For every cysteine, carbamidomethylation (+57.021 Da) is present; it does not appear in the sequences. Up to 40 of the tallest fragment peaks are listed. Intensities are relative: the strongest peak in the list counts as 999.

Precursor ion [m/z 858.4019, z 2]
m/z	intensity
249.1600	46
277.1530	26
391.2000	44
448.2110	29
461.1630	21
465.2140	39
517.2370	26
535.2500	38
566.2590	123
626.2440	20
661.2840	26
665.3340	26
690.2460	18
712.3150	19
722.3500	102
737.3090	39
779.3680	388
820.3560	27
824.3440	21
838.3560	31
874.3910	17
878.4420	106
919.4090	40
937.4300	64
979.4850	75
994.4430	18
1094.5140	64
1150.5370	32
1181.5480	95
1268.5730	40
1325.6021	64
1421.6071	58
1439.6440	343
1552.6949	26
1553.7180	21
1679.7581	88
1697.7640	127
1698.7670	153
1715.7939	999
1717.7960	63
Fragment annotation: 249.16 [a2] | 277.15 [b2] | 391.20 [b3] | 465.21 [y4] | 517.24 [b5-H2O] | 535.25 [b5] | 566.26 [y5] | 665.33 [y6] | 722.35 [y7] | 737.31 [b7] | 779.37 [y8] | 820.36 [b8-H2O] | 838.36 [b8] | 878.44 [y9] | 919.41 [b9-H2O] | 937.43 [b9] | 979.49 [y10] | 994.44 [b10] | 1094.51 [y11] | 1150.54 [b12] | 1181.55 [y12] | 1268.57 [y13] | 1325.60 [y14] | 1439.64 [y15] | 1715.79 [parent]
Sequences that fit: {"YINGSSDTVGGVTCASK": "99%"}
Modifications: only the fixed ones
Precursor error: +3.5 ppm
Explained intensity: 80%
Cleavages seen: 12 of 16
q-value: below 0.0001
Measured neutral mass: 1714.789 Da
Order not shown by the fragments: Y1-I2, C14-K17

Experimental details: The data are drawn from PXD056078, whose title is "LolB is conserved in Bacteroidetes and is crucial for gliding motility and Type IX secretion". Sample species: Flavobacterium johnsoniae. The digesting enzyme was trypsin. The instrument in this experiment was timsTOF Pro.